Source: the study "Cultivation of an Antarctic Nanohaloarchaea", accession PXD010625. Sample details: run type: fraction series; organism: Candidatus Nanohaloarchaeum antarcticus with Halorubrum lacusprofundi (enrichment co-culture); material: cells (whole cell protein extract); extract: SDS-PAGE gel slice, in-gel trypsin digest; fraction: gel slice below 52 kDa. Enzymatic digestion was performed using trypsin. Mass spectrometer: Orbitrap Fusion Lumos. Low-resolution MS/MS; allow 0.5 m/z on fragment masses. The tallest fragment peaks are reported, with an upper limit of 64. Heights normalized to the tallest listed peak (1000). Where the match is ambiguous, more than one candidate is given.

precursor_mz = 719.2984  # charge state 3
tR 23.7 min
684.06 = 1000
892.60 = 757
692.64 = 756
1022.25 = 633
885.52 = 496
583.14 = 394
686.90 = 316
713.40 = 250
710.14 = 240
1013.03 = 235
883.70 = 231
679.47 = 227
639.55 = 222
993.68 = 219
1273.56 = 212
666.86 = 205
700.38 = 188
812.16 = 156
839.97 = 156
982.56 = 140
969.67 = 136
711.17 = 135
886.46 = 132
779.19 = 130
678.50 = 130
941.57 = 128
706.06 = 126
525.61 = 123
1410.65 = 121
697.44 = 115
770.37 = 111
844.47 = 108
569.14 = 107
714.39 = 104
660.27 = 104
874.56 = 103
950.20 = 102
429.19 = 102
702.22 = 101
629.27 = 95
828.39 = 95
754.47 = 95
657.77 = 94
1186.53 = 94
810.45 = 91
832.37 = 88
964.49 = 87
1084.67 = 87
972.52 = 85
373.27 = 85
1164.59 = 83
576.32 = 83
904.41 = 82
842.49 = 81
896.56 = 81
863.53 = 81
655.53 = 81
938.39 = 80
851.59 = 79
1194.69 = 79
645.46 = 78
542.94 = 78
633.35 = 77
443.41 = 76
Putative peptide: IGSDPEFHSDENQAAEH[Carbamidomethyl]ES
P(correct): 50%
Other candidates: IGSDPEFHSDENQAAEHE[Carbamidomethyl]S, probability 20%; IGSDPEFHSDENQAAE[Carbamidomethyl]HES, probability 5%
The site of the modification is ambiguous.
Explained peaks (first sequence): 373.27 = b4+, 429.19 = y3+, 629.27 = y5+, 700.38 = y6+, 706.06 = y12++, 713.40 = precursor-H2O+++, 810.45 = y7-H2O+, 828.39 = y7+, 892.60 = y15++, 950.20 = y16++, 993.68 = y17++, 1022.25 = y18++, 1186.53 = y10+, 1273.56 = y11+, 1410.65 = y12+